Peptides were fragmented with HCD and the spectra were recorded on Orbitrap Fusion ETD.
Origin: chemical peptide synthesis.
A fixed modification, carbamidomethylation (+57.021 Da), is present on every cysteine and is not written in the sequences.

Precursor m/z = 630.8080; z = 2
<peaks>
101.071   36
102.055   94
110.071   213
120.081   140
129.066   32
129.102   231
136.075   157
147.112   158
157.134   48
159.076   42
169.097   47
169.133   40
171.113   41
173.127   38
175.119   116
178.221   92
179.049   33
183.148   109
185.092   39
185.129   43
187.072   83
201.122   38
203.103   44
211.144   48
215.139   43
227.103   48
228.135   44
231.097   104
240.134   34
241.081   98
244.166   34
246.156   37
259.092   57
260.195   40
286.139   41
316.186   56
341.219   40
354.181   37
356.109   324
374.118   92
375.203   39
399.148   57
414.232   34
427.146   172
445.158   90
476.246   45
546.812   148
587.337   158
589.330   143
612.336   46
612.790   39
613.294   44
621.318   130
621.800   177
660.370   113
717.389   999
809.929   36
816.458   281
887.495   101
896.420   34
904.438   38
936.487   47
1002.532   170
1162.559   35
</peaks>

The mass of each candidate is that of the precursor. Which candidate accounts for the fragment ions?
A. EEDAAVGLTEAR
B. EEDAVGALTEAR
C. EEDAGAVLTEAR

B. b and y ion matches: 11 for A, 13 for B and 11 for C.

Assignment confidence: confident, 99%
Assigned peaks:
- y1, 175.119
- y2, 246.156
- y3, 375.203
- y4, 476.246
- y5, 589.330
- y6, 660.370
- y7, 717.389
- y8, 816.458
- y9, 887.495
- y10, 1002.532
- b2, 259.092
- b3, 374.118
- b4, 445.158
- b2-H2O, 241.081
- b3-H2O, 356.109
- b4-H2O, 427.146
- a1, 102.055
- a2, 231.097
- parent-H2O++, 621.800
- int(GA-CO), 101.071
- int(GA), 129.066
- int(AL-CO), 157.134
- int(DA-CO), 159.076
- int(AV), 171.113
- int(AL), 185.129
- int(DA), 187.072
- int(LT), 215.139
- int(AVG), 228.135
- int(DAV), 286.139
- int(VGAL), 341.219